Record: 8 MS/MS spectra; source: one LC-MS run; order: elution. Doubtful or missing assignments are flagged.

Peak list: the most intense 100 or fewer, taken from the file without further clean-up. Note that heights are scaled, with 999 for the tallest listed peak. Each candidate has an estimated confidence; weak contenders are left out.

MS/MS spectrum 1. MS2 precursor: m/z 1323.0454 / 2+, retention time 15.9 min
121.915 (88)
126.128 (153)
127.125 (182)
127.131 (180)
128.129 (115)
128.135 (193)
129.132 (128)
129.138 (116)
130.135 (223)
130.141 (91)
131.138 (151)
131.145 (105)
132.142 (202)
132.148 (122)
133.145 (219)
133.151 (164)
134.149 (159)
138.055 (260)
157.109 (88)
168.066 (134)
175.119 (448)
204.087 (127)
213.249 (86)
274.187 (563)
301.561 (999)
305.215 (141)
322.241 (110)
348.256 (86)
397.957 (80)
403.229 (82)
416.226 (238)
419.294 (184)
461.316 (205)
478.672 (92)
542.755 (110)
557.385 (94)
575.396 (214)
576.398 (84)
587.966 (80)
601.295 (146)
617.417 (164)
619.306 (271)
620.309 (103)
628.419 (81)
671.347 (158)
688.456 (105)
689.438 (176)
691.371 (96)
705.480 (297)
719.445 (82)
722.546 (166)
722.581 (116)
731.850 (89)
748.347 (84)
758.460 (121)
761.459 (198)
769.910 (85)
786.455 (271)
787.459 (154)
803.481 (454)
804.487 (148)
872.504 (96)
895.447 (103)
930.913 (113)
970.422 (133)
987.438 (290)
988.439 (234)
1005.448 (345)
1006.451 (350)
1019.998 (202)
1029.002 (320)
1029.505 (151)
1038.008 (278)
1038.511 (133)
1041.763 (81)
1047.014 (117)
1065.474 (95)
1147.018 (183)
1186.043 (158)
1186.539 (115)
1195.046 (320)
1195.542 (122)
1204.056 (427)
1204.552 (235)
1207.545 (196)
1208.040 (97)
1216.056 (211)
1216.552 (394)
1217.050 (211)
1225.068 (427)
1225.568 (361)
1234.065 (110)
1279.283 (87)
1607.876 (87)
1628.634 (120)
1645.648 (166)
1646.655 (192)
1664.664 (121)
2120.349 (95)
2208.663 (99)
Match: [+304.2071]-RRADS[+79.9663]ES[+79.9663]EEDEQESEEVR picked at isotope +1
Certainty: firm, 98%
Lower-ranked matches: nothing close
Theoretical neutral mass: 2643.0659 Da; Share of listed intensity explained: 40%; Source protein: Splicing factor C9orf78 homolog (Q3TQI7)
Labelled peaks:
* 274.187 = y2
* 803.481 = b4
* 175.119 = y1
* 1006.451 = y8 isotope
* 1005.448 = y8
* 987.438 = y8-H2O
* 786.455 = b4-NH3
* 619.306 = y5
* 988.439 = y8-H2O isotope
* 130.135 = reporter ion
* 133.145 = reporter ion
* 461.316 = b1
* 132.142 = reporter ion
* 128.135 = reporter ion
* 127.125 = reporter ion
* 127.131 = reporter ion
* 133.151 = reporter ion
* 617.417 = b2
* 134.149 = reporter ion
* 787.459 = b4-NH3 isotope
* 126.128 = reporter ion
* 131.138 = reporter ion
* 804.487 = b4 isotope
* 601.295 = y5-H2O
* 305.215 = tag ion
* 129.132 = reporter ion
* 132.148 = reporter ion
* 129.138 = reporter ion
* 128.129 = reporter ion
* 688.456 = b3
* 131.145 = reporter ion
* 620.309 = y5 isotope
* 872.504 = b5-H3PO4
* 130.141 = reporter ion
* 157.109 = y1-H2O
* 748.347 = y6
* 403.229 = y3

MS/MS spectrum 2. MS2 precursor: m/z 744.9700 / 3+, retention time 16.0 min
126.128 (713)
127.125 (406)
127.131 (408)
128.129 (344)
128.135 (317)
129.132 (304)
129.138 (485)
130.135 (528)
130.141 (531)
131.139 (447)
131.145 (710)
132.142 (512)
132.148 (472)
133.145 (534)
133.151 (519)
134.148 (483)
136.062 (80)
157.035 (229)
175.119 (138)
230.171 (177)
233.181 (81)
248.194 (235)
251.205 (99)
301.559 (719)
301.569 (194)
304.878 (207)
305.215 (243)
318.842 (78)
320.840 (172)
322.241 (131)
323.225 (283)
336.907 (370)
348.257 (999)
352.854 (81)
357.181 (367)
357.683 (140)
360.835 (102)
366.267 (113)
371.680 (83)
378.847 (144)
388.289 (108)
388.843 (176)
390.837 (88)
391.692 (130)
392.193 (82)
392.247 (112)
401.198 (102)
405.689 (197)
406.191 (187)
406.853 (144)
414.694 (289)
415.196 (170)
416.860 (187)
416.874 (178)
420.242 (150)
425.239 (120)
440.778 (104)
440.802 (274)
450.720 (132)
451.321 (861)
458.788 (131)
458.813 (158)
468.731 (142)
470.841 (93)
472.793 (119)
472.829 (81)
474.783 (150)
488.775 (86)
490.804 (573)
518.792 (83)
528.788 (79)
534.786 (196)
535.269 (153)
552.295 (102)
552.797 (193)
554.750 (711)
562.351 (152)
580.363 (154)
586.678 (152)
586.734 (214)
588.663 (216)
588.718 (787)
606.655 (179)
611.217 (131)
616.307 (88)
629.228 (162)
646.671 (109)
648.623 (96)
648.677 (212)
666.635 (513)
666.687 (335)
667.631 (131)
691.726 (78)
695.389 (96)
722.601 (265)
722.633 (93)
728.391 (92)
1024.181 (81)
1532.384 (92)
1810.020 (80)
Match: [+304.2071]-DDSHS[+79.9663]AEDS[+79.9663]EDEK[+304.2071] picked at isotope +1
Certainty: speculative, 25%
Lower-ranked matches: [+304.2071]-DDS[+79.9663]HSAEDS[+79.9663]EDEK[+304.2071] picked at isotope +1 (speculative, 15%)
Labelled peaks, taking the likeliest candidate:
* 451.321 = y1
* 126.128 = reporter ion
* 131.145 = reporter ion
* 133.145 = reporter ion
* 130.141 = reporter ion
* 130.135 = reporter ion
* 133.151 = reporter ion
* 132.142 = reporter ion
* 129.138 = reporter ion
* 134.148 = reporter ion
* 132.148 = reporter ion
* 131.139 = reporter ion
* 127.131 = reporter ion
* 127.125 = reporter ion
* 128.129 = reporter ion
* 128.135 = reporter ion
* 129.132 = reporter ion
* 414.694 = b5-H3PO4++
* 305.215 = tag ion
* 415.196 = b5-H3PO4++ isotope
* 580.363 = y2
* 535.269 = b2
* 562.351 = y2-H2O
* 420.242 = b1
* 392.247 = a1
* 695.389 = y3

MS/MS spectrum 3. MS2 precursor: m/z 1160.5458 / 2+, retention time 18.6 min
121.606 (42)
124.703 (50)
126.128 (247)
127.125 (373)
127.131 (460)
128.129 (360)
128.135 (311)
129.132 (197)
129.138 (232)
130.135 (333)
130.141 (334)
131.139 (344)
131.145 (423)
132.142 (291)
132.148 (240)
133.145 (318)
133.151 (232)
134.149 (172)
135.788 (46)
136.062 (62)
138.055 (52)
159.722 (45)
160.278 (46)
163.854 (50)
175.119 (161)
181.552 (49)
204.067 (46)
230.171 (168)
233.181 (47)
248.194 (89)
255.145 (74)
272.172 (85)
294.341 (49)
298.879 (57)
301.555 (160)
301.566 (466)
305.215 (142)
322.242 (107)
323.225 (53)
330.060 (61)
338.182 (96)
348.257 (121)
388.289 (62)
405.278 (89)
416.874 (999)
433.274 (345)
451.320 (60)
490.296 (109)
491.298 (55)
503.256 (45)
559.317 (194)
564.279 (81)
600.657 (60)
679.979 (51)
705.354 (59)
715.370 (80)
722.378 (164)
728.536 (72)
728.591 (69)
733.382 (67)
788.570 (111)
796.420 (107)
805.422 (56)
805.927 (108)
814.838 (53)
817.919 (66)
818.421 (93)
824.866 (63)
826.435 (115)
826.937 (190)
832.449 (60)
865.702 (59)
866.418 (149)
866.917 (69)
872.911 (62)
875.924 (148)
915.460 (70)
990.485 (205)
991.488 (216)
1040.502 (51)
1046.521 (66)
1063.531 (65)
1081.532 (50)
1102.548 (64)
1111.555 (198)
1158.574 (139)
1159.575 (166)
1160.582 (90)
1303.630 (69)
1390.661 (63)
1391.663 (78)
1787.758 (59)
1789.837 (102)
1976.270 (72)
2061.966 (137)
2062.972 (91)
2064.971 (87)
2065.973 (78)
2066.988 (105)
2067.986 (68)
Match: [+304.2071]-QGS[+79.9663]SSVSGSPAPSTSGTSTPR picked at isotope +1
Certainty: fair, 75%
Lower-ranked matches: [+304.2071]-QGSS[+79.9663]SVSGSPAPSTSGTSTPR picked at isotope +1 (speculative, 5%); [+304.2071]-QGSSS[+79.9663]VSGSPAPSTSGTSTPR picked at isotope +1 (speculative, 5%); [+304.2071]-QGSSSVSGS[+79.9663]PAPSTSGTSTPR picked at isotope +1 (speculative, 5%)
Source protein: Voltage-dependent P/Q-type calcium channel subunit alpha-1A (Cacna1a, P97445)
Labelled peaks, taking the likeliest candidate:
* 127.131 = reporter ion
* 131.145 = reporter ion
* 127.125 = reporter ion
* 128.129 = reporter ion
* 433.274 = b1
* 131.139 = reporter ion
* 130.141 = reporter ion
* 130.135 = reporter ion
* 133.145 = reporter ion
* 128.135 = reporter ion
* 132.142 = reporter ion
* 126.128 = reporter ion
* 132.148 = reporter ion
* 129.138 = reporter ion
* 133.151 = reporter ion
* 991.488 = y10 isotope
* 990.485 = y10
* 129.132 = reporter ion
* 559.317 = b3-H3PO4
* 134.149 = reporter ion
* 1159.575 = y12 isotope
* 175.119 = y1
* 866.418 = y19-H3PO4++
* 305.215 = tag ion
* 1158.574 = y12
* 490.296 = b2
* 1160.582 = y12 2nd isotope
* 405.278 = a1
* 272.172 = y2
* 255.145 = y2-NH3
* 866.917 = y19-H3PO4++ isotope
* 733.382 = b5-H3PO4
* 1063.531 = b9-H3PO4
* 832.449 = b6-H3PO4
* 705.354 = y7
* 491.298 = b2 isotope

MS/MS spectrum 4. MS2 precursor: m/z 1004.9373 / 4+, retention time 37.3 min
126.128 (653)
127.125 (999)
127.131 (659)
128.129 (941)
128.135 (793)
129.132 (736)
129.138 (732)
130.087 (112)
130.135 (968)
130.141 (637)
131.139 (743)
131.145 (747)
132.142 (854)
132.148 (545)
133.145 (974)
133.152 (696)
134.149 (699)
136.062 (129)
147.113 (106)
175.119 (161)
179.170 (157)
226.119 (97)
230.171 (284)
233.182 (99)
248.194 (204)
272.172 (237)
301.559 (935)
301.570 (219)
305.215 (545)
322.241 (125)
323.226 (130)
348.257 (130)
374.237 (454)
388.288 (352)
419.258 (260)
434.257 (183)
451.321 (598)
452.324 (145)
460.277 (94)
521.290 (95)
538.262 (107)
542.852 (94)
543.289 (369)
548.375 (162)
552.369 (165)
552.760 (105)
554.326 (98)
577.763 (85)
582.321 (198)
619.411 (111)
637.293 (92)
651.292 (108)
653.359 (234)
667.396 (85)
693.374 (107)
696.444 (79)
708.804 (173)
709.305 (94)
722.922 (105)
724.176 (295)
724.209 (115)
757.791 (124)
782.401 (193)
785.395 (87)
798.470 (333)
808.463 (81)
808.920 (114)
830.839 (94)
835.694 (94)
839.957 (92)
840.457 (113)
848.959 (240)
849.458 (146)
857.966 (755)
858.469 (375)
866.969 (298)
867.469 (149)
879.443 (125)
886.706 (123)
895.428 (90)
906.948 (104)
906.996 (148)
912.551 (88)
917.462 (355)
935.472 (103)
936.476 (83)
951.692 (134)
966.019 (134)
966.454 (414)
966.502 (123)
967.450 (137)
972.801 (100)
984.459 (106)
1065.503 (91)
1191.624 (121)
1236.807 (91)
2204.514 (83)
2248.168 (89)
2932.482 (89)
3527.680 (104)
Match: [+304.2071]-NYAES[+79.9663]DHS[+79.9663]EDEDNDNNSATTEESNK[+304.2071]K[+304.2071] picked at isotope +1
Certainty: good, 90%
Lower-ranked matches: nothing close
Theoretical neutral mass: 4014.7099 Da; Share of listed intensity explained: 57%; Source protein: Arginine-glutamic acid dipeptide repeats protein (Rere, Q80TZ9)
Labelled peaks:
* 127.125 = reporter ion
* 133.145 = reporter ion
* 130.135 = reporter ion
* 128.129 = reporter ion
* 132.142 = reporter ion
* 128.135 = reporter ion
* 131.145 = reporter ion
* 131.139 = reporter ion
* 129.132 = reporter ion
* 129.138 = reporter ion
* 134.149 = reporter ion
* 133.152 = reporter ion
* 127.131 = reporter ion
* 126.128 = reporter ion
* 130.141 = reporter ion
* 451.321 = y1
* 132.148 = reporter ion
* 305.215 = tag ion
* 966.454 = b6-H3PO4
* 419.258 = b1
* 653.359 = b3
* 582.321 = b2
* 782.401 = b4
* 452.324 = y1 isotope
* 967.450 = b6-H3PO4 isotope
* 966.019 = y12++
* 757.791 = b10-H3PO4++
* 554.326 = a2
* 542.852 = y4++
* 808.463 = y9++

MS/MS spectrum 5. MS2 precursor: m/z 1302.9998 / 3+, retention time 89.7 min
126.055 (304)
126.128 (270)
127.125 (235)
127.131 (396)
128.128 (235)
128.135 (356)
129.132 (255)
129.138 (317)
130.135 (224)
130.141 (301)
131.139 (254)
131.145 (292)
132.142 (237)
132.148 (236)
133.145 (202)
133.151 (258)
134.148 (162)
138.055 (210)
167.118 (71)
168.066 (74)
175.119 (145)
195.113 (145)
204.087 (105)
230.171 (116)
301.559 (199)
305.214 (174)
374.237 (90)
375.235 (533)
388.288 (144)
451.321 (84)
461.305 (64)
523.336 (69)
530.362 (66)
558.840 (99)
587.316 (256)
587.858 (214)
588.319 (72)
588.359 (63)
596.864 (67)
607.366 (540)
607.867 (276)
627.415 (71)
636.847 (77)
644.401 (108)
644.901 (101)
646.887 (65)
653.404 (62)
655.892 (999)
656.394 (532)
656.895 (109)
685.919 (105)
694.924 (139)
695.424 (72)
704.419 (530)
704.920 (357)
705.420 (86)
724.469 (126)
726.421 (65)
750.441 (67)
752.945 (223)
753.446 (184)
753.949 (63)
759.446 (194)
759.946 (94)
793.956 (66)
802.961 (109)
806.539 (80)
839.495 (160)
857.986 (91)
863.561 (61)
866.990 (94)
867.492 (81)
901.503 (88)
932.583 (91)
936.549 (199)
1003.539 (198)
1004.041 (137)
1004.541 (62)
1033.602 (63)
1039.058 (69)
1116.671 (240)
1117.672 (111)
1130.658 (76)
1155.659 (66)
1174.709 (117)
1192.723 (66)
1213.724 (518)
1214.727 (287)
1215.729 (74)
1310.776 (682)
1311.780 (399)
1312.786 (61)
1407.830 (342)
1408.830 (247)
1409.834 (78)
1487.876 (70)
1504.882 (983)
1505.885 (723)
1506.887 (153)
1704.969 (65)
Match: [+304.2071]-S[+79.9663]K[+304.2071]GSLEITESQS[+79.9663]ADAEPPPPPK[+304.2071]PDLSR picked at isotope +1
Certainty: fair, 70%
Lower-ranked matches: [+304.2071]-S[+79.9663]K[+304.2071]GSLEITES[+79.9663]QSADAEPPPPPK[+304.2071]PDLSR picked at isotope +1 (speculative, 20%); [+304.2071]-S[+79.9663]K[+304.2071]GSLEIT[+79.9663]ESQSADAEPPPPPK[+304.2071]PDLSR picked at isotope +1 (speculative, 5%)
Source protein: Palmitoyltransferase ZDHHC5 (Zdhhc5, Q8VDZ4)
Labelled peaks, taking the likeliest candidate:
* 655.892 = y9++
* 1504.882 = y11
* 1505.885 = y11 isotope
* 1310.776 = y9
* 607.366 = y8++
* 375.235 = y3
* 656.394 = y9++ isotope
* 704.419 = y10++
* 1213.724 = y8
* 1311.780 = y9 isotope
* 127.131 = reporter ion
* 704.920 = y10++ isotope
* 128.135 = reporter ion
* 1407.830 = y10
* 129.138 = reporter ion
* 130.141 = reporter ion
* 131.145 = reporter ion
* 1214.727 = y8 isotope
* 607.867 = y8++ isotope
* 126.128 = reporter ion
* 133.151 = reporter ion
* 587.316 = y5
* 129.132 = reporter ion
* 131.139 = reporter ion
* 1408.830 = y10 isotope
* 1116.671 = y7
* 132.142 = reporter ion
* 132.148 = reporter ion
* 127.125 = reporter ion
* 128.128 = reporter ion
* 130.135 = reporter ion
* 752.945 = y11++
* 133.145 = reporter ion
* 936.549 = int. PPPK[+304.2071]PD
* 753.446 = y11++ isotope
* 305.214 = tag ion
* 134.148 = reporter ion
* 839.495 = int. PPK[+304.2071]PD
* 1506.887 = y11 2nd isotope
* 175.119 = y1
* 195.113 = int. PP
* 724.469 = int. PPPK[+304.2071]
* 1117.672 = y7 isotope
* 656.895 = y9++ 2nd isotope
* 558.840 = y7++
* 705.420 = y10++ 2nd isotope
* 806.539 = b2-H3PO4
* 1409.834 = y10 2nd isotope
* 636.847 = b6-H2O++
* 1215.729 = y8 2nd isotope
* 588.319 = y5 isotope
* 627.415 = int. PPK[+304.2071]
* 167.118 = int. PP-CO
* 596.864 = b6-H3PO4++
* 530.362 = int. PK[+304.2071]
* 1192.723 = b6-H3PO4
* 1704.969 = y13
* 646.887 = y9-H2O++
* 753.949 = y11++ 2nd isotope
* 653.404 = b7-H3PO4++
* 863.561 = b3-H3PO4
* 1312.786 = y9 2nd isotope

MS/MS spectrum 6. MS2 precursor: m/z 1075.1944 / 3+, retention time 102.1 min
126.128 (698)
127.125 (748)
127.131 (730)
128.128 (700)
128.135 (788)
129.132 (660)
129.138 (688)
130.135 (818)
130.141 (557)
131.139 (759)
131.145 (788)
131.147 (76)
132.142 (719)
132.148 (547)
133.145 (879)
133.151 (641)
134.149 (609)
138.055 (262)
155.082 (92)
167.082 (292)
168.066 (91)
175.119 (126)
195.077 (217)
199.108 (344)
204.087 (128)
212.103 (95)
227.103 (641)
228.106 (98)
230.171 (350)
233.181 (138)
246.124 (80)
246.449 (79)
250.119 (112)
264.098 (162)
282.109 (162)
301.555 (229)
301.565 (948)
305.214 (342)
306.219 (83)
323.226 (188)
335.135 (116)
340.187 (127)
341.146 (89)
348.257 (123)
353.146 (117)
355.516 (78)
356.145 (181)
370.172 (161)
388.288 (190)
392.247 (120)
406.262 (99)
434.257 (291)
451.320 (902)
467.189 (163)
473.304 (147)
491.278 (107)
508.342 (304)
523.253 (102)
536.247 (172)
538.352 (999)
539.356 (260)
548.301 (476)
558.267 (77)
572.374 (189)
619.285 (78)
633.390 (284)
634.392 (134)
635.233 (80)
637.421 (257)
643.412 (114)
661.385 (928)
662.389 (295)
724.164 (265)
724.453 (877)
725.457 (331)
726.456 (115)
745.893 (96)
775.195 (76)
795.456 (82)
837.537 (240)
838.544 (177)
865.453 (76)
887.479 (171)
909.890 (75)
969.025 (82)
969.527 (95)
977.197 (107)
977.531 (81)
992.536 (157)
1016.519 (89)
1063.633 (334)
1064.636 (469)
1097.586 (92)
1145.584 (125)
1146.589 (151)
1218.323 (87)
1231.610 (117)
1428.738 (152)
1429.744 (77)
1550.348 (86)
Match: [+304.2071]-EGGLPEEQSLT[+79.9663]PS[+79.9663]PSANPEISVSK[+304.2071] picked at isotope +2
Certainty: tentative, 60%
Lower-ranked matches: [+304.2071]-EGGLPEEQSLT[+79.9663]PSPS[+79.9663]ANPEISVSK[+304.2071] picked at isotope +2 (speculative, 15%); [+304.2071]-EGGLPEEQSLTPS[+79.9663]PS[+79.9663]ANPEISVSK[+304.2071] picked at isotope +2 (speculative, 15%)
Source protein: LIM and calponin homology domains-containing protein 1 (Limch1, Q3UH68)
Labelled peaks, taking the likeliest candidate:
* 538.352 = y2
* 661.385 = b4
* 451.320 = y1
* 133.145 = reporter ion
* 724.453 = y4
* 130.135 = reporter ion
* 128.135 = reporter ion
* 131.145 = reporter ion
* 131.139 = reporter ion
* 127.125 = reporter ion
* 127.131 = reporter ion
* 132.142 = reporter ion
* 128.128 = reporter ion
* 126.128 = reporter ion
* 129.138 = reporter ion
* 129.132 = reporter ion
* 133.151 = reporter ion
* 134.149 = reporter ion
* 130.141 = reporter ion
* 132.148 = reporter ion
* 548.301 = b3
* 1064.636 = y7 isotope
* 305.214 = tag ion
* 1063.633 = y7
* 725.457 = y4 isotope
* 662.389 = b4 isotope
* 434.257 = b1
* 633.390 = a4
* 539.356 = y2 isotope
* 637.421 = y3
* 837.537 = y5
* 356.145 = int. PEE
* 838.544 = y5 isotope
* 887.479 = b6
* 370.172 = int. PSAN
* 634.392 = a4 isotope
* 340.187 = int. LPE
* 1231.610 = b9
* 726.456 = y4 2nd isotope
* 491.278 = b2
* 406.262 = a1
* 341.146 = int. NPE
* 1016.519 = b7
* 306.219 = tag ion isotope
* 131.147 = reporter ion

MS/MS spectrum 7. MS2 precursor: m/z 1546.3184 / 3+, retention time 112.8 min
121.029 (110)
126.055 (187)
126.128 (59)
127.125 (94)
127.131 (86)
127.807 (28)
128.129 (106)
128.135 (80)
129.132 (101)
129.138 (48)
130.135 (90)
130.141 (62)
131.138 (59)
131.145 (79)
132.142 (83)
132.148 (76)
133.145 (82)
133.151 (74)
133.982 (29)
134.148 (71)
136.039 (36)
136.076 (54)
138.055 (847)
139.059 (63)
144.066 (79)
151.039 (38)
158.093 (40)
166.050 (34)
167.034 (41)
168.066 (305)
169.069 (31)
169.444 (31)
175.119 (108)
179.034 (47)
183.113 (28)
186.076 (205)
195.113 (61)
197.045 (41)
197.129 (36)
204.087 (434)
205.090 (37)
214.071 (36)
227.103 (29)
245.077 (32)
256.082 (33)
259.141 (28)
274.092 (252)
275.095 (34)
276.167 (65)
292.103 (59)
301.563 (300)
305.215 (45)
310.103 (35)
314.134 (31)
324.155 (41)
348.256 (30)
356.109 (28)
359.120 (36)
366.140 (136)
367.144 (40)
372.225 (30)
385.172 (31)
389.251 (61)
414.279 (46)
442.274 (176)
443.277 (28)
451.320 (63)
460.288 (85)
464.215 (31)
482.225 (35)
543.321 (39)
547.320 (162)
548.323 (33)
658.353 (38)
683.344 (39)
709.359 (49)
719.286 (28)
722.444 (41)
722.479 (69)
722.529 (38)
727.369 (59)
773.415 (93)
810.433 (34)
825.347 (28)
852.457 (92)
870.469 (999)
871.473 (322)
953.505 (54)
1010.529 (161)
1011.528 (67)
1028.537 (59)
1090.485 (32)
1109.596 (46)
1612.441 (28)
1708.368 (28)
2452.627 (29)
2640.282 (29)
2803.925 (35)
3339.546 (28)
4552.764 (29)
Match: [+304.2071]-HTS[+79.9663]DYEDTDTEGGAYTDQELDETLNDEVGT[+79.9663]PPESAITR picked at isotope +1
Certainty: fair, 80%
Lower-ranked matches: nothing close
Labelled peaks:
* 870.469 = y8
* 871.473 = y8 isotope
* 442.274 = b1
* 547.320 = y5
* 1010.529 = y10-H3PO4
* 175.119 = y1
* 128.129 = reporter ion
* 129.132 = reporter ion
* 127.125 = reporter ion
* 773.415 = y7
* 852.457 = y8-H2O
* 130.135 = reporter ion
* 127.131 = reporter ion
* 460.288 = y4
* 132.142 = reporter ion
* 133.145 = reporter ion
* 128.135 = reporter ion
* 131.145 = reporter ion
* 132.148 = reporter ion
* 133.151 = reporter ion
* 134.148 = reporter ion
* 1011.528 = y10-H3PO4 isotope
* 276.167 = y2
* 130.141 = reporter ion
* 389.251 = y3
* 727.369 = b4-H3PO4
* 126.128 = reporter ion
* 131.138 = reporter ion
* 136.076 = Imm-Y
* 953.505 = y9-H3PO4
* 129.138 = reporter ion
* 1109.596 = y11-H3PO4
* 414.279 = a1
* 305.215 = tag ion
* 324.155 = int. PPE
* 158.093 = y1-NH3
* 543.321 = b2
* 658.353 = y6-H2O
* 359.120 = int. NDE
* 482.225 = int. PPESA
* 548.323 = y5 isotope
* 1090.485 = y10-H2O
* 385.172 = int. PESA
* 314.134 = int. PES
* 372.225 = y3-NH3
* 443.277 = b1 isotope
* 825.347 = b4
* 259.141 = y2-NH3

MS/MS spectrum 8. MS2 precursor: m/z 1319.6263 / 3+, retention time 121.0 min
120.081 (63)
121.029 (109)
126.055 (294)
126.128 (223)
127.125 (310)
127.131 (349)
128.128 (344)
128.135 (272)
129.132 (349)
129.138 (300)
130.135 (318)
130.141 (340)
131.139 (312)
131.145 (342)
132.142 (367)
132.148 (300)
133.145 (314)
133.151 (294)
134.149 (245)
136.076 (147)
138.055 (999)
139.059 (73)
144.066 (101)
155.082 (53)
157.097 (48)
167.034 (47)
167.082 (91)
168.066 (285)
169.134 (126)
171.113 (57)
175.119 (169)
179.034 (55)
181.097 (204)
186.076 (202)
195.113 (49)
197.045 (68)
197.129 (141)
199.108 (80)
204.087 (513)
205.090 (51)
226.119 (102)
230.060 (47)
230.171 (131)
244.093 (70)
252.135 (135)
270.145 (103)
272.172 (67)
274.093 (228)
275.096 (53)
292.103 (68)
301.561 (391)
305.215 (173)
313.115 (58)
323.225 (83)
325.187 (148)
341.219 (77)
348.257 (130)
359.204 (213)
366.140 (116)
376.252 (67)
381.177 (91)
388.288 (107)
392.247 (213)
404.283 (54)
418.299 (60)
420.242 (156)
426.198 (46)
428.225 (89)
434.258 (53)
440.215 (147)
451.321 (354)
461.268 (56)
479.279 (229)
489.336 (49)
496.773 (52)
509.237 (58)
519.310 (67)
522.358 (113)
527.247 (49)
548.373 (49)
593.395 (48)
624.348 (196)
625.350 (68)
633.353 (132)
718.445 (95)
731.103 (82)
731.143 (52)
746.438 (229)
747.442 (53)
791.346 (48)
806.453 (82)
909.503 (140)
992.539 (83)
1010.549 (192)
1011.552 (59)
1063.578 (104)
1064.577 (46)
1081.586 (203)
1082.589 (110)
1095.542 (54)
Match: [+304.2071]-SSPGLYTAPVQDSLQPTAVSPTYSSDIS[+79.9663]PVS[+79.9663]PSR picked at isotope +1
Certainty: speculative, 25%
Lower-ranked matches: [+304.2071]-SSPGLYTAPVQDSLQPTAVSPTY[+79.9663]SSDISPVS[+79.9663]PSR picked at isotope +1 (speculative, 20%); [+304.2071]-SSPGLYTAPVQDSLQPTAVSPTYSS[+79.9663]DISPVS[+79.9663]PSR picked at isotope +1 (speculative, 15%); [+304.2071]-SSPGLYTAPVQDSLQPTAVSPTYS[+79.9663]SDISPVS[+79.9663]PSR picked at isotope +1 (speculative, 10%)
Labelled peaks, taking the likeliest candidate:
* 132.142 = reporter ion
* 127.131 = reporter ion
* 129.132 = reporter ion
* 128.128 = reporter ion
* 131.145 = reporter ion
* 130.141 = reporter ion
* 130.135 = reporter ion
* 133.145 = reporter ion
* 131.139 = reporter ion
* 127.125 = reporter ion
* 129.138 = reporter ion
* 132.148 = reporter ion
* 133.151 = reporter ion
* 128.135 = reporter ion
* 134.149 = reporter ion
* 746.438 = b5
* 479.279 = b2
* 126.128 = reporter ion
* 359.204 = y3
* 392.247 = b1
* 1081.586 = b8
* 624.348 = y6-H3PO4
* 1010.549 = b7
* 305.215 = tag ion
* 175.119 = y1
* 325.187 = int. PVQ
* 440.215 = int. PVQD
* 136.076 = Imm-Y
* 909.503 = b6
* 252.135 = int. TAP-H2O
* 633.353 = b4
* 1082.589 = b8 isotope
* 1063.578 = b8-H2O
* 270.145 = int. TAP
* 718.445 = a5
* 428.225 = y4-H3PO4
* 992.539 = b7-H2O
* 625.350 = y6-H3PO4 isotope
* 1011.552 = b7 isotope
* 461.268 = b2-H2O
* 747.442 = b5 isotope
* 527.247 = int. PVQDS
* 791.346 = y7-H3PO4
* 1064.577 = b8-H2O isotope

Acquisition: Species: Mus musculus. The enzyme used for digestion was trypsin. Which instrument and fragmentation? Q Exactive HF and HCD.